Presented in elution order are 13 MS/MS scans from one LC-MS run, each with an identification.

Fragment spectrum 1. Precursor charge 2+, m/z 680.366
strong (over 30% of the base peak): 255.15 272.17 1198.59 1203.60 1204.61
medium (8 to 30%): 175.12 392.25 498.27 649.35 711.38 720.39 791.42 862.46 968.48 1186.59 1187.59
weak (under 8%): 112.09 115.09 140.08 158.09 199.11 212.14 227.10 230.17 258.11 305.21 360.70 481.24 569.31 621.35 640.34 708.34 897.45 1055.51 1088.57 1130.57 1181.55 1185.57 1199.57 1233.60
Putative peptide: (tmtpro)-SAGEAAAPEPR
Estimated confidence: 99%
Identified fragments: y2 = 272.17, y2-NH3 = 255.15, b6 = 791.42, y7 = 711.38, b5 = 720.39, b7 = 862.46, b4 = 649.35, y1 = 175.12, y4 = 498.27, y10 = 968.48, b1 = 392.25, y4-NH3 = 481.24, y5 = 569.31, y9 = 897.45, int. PE = 227.10, Imm-R-NH3 = 112.09, whole tag = 305.21, b9 = 1088.57, y6 = 640.34, y1-NH3 = 158.09, int. PE-CO = 199.11, int. AGE = 258.11

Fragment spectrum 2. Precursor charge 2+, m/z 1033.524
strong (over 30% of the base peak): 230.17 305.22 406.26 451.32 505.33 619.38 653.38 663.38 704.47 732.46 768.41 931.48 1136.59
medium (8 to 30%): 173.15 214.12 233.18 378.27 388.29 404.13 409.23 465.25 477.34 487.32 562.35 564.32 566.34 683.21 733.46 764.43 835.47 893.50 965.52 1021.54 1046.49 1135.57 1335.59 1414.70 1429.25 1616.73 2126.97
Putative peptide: (tmtpro)-TVGGIC(cam)QDYDSDK(tmtpro)
Estimated confidence: 99%
Identified fragments: b1 = 406.26, y1 = 451.32, y3 = 653.38, whole tag = 305.22, b2 = 505.33, b4 = 619.38, y5 = 931.48, b5 = 732.46, a5 = 704.47, y4 = 768.41, y2 = 566.34, a1 = 378.27, b8 = 1135.57, b3 = 562.35, a2 = 477.34, b2-H2O = 487.32, y6 = 1046.49, int. VGG = 214.12, int. C(cam)QD = 404.13

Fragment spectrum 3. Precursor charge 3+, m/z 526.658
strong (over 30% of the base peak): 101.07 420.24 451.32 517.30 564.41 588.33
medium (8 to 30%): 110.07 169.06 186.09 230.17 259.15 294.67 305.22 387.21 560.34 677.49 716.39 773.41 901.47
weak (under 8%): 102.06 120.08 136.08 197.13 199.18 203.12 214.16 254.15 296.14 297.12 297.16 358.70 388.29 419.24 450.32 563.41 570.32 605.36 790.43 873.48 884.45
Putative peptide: (tmtpro)-DPAQGQLLK(tmtpro)
Estimated confidence: 99%
Identified fragments: b1 = 420.24, b3 = 588.33, y1 = 451.32, y2 = 564.41, b2 = 517.30, Imm-Q = 101.07, int. QG = 186.09, a3 = 560.34, y3 = 677.49, b4 = 716.39, whole tag = 305.22, b5 = 773.41, b6 = 901.47, a6 = 873.48, b6-NH3 = 884.45, int. PAQ = 297.16, b3-H2O = 570.32

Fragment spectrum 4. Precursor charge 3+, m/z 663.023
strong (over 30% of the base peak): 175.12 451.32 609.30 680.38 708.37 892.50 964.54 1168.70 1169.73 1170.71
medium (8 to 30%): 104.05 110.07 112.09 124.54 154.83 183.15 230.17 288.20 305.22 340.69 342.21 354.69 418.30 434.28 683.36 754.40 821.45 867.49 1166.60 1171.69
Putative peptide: (tmtpro)-SC(cam)GVIAMPLAAQATHR
Estimated confidence: 99%
Identified fragments: b4 = 708.37, y9 = 964.54, b3 = 609.30, y1 = 175.12, b6 = 892.50, a4 = 680.38, y7 = 754.40, b5 = 821.45, y8 = 867.49, y11 = 1166.60, Imm-H = 110.07, Imm-M = 104.05, whole tag = 305.22, y6 = 683.36, Imm-R-NH3 = 112.09

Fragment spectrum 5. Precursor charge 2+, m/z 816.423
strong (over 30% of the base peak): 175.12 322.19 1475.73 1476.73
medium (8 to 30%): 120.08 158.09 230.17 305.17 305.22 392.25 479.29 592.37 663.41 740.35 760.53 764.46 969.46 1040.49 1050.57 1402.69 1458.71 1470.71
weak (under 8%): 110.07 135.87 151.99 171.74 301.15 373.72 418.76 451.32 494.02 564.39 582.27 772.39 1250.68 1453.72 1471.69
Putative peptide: (tmtpro)-SSIATQASMEFR
Estimated confidence: 99%
Identified fragments: y2 = 322.19, y1 = 175.12, b4 = 663.41, b3 = 592.37, whole tag = 305.22, y9 = 1040.49, b2 = 479.29, y2-NH3 = 305.17, y6 = 740.35, b1 = 392.25, b5 = 764.46, Imm-F = 120.08, y8 = 969.46, y1-NH3 = 158.09, b8 = 1050.57, int. ATQ = 301.15, y4 = 582.27

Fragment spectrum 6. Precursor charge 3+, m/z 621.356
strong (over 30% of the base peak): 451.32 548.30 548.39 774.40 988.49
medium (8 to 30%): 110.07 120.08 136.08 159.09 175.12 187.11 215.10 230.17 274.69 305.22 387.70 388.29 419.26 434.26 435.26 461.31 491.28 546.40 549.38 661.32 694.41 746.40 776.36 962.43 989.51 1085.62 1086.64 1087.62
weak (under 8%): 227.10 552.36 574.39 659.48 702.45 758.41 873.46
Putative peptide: (tmtpro)-GEGPEVDVNLPK(tmtpro)
Estimated confidence: 99%
Identified fragments: b5 = 774.40, y1 = 451.32, b7 = 988.49, b3 = 548.30, whole tag = 305.22, b2 = 491.28, y2^2 = 274.69, a5 = 746.40, b6 = 873.46

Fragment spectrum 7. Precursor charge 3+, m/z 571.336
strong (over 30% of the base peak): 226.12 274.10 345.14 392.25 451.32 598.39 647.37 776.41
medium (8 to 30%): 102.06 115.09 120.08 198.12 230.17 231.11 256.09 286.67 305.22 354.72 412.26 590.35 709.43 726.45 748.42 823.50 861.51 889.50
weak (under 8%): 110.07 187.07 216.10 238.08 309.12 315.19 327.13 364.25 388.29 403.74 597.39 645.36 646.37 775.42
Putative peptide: (tmtpro)-SPTGEIPQFK(tmtpro)
Estimated confidence: 99%
Identified fragments: b5 = 776.41, y2 = 598.39, b1 = 392.25, y1 = 451.32, int. PQ = 226.12, b4 = 647.37, a5 = 748.42, y4 = 823.50, y3-NH3 = 709.43, y3 = 726.45, Imm-E = 102.06, int. PQ-CO = 198.12, b3 = 590.35, b6 = 889.50, whole tag = 305.22, y4^2 = 412.26, a6 = 861.51, Imm-F = 120.08, int. GE = 187.07, y4-NH3^2 = 403.74, a1 = 364.25

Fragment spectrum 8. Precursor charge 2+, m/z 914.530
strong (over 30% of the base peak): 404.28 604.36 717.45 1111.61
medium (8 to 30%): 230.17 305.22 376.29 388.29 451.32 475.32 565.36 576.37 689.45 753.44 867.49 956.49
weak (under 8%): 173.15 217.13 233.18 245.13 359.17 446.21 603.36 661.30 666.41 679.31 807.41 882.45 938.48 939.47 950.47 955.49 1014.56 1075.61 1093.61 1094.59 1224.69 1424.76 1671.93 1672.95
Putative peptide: (tmtpro)-VAEIPFNSTNK(tmtpro)
Estimated confidence: 99%
Identified fragments: b3 = 604.36, b4 = 717.45, y7 = 1111.61, b1 = 404.28, b2 = 475.32, whole tag = 305.22, a1 = 376.29, y1 = 451.32, a4 = 689.45, y2 = 565.36, a3 = 576.37, y4 = 753.44, y5 = 867.49, y3 = 666.41, y7-NH3 = 1094.59, int. PFN = 359.17, y6 = 1014.56, y8 = 1224.69, int. PF-CO = 217.13, y7-H2O = 1093.61, b7 = 1075.61, int. PFNS = 446.21, int. PF = 245.13, int. PFNSTN = 661.30

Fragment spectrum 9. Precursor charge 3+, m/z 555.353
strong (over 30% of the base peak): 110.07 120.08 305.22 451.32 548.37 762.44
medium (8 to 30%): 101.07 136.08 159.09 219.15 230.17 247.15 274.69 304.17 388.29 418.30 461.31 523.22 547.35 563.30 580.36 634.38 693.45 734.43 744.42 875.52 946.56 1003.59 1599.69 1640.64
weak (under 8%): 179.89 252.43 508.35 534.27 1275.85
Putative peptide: (tmtpro)-LESQLAGIPK(tmtpro)
Estimated confidence: 90%
Identified fragments: y2 = 548.37, b4 = 762.44, y1 = 451.32, whole tag = 305.22, b2 = 547.35, b1 = 418.30, b3 = 634.38, y2^2 = 274.69, b5 = 875.52, b6 = 946.56, b4-H2O = 744.42, Imm-Q = 101.07, b7 = 1003.59

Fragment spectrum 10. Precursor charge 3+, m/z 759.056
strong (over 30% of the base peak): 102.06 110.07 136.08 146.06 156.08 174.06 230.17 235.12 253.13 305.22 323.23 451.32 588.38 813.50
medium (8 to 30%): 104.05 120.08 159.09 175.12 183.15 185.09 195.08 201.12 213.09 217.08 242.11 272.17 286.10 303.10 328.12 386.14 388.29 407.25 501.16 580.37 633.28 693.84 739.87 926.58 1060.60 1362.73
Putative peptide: (ac)-METDVTSDTVEVLPQHK(tmtpro)
Estimated confidence: 90%
Identified fragments: Imm-H = 110.07, y4 = 813.50, y1 = 451.32, y2 = 588.38, b1 = 174.06, Imm-E = 102.06, whole tag = 305.22, a1 = 146.06, b2 = 303.10, b4-H2O = 501.16, b3-H2O = 386.14, y4^2 = 407.25, int. VT = 201.12, y5 = 926.58, Imm-M = 104.05, int. TD = 217.08

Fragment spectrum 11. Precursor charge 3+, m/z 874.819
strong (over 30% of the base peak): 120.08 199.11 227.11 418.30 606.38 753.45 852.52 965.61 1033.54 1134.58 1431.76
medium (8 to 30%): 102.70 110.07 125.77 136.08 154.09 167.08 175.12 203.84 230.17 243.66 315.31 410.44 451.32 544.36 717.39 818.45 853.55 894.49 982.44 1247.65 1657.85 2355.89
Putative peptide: (tmtpro)-ITSFVIPEPSLTSQTVQEVSR
Estimated confidence: 99%
Identified fragments: b5 = 852.52, b4 = 753.45, Imm-F = 120.08, y13 = 1431.76, b3 = 606.38, y10 = 1134.58, int. PE = 227.11, b6 = 965.61, y9 = 1033.54, int. PE-CO = 199.11, b1 = 418.30, y7 = 818.45, y15 = 1657.85, y6 = 717.39, y11 = 1247.65, y1 = 175.12

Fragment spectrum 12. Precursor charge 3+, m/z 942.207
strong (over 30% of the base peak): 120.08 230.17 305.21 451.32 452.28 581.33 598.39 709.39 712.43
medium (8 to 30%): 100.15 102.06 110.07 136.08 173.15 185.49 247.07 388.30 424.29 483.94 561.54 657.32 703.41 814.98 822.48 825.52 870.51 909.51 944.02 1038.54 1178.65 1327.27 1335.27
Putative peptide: (tmtpro)-FEQLSESAK(tmtpro)EELINFK(tmtpro)
Estimated confidence: 99%
Identified fragments: y1 = 451.32, whole tag = 305.21, y3 = 712.43, b3 = 709.39, b1 = 452.28, Imm-F = 120.08, b2 = 581.33, y2 = 598.39, y4 = 825.52, b5 = 909.51, b4 = 822.48, b6 = 1038.54, b15-H2O^2 = 1178.65, Imm-E = 102.06, b11^2 = 944.02, b9^2 = 814.98, a1 = 424.29

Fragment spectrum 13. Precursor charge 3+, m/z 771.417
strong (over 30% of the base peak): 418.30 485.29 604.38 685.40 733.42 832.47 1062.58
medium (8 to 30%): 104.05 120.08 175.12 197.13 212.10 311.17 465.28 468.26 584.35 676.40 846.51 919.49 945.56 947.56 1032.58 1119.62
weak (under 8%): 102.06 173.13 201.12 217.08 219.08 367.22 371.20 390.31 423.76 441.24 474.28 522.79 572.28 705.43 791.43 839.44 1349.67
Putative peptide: (tmtpro)-LWELTDMSSIFTVPNVR
Estimated confidence: 99%
Identified fragments: b3 = 733.42, y7 = 832.47, y4 = 485.29, b6 = 1062.58, y6 = 685.40, b1 = 418.30, b2 = 604.38, b4 = 846.51, y4-NH3 = 468.26, Imm-M = 104.05, y9 = 1032.58, y1 = 175.12, y5 = 584.35, int. PN = 212.10, Imm-F = 120.08, y10 = 1119.62, y8 = 945.56, int. VPN = 311.17, b5 = 947.56, int. VP = 197.13, int. SI-CO = 173.13, a3 = 705.43, Imm-E = 102.06, a1 = 390.31, int. SI = 201.12, y3-NH3 = 371.20, int. MS = 219.08, int. TD = 217.08

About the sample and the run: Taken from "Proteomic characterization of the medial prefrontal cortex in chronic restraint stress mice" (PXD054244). The biological source of the sample is Mus musculus. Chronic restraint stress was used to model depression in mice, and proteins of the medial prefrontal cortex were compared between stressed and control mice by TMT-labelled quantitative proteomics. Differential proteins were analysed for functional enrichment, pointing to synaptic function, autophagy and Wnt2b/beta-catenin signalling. The protein sample was treated with trypsin for digestion. Data were collected on Orbitrap Fusion Lumos.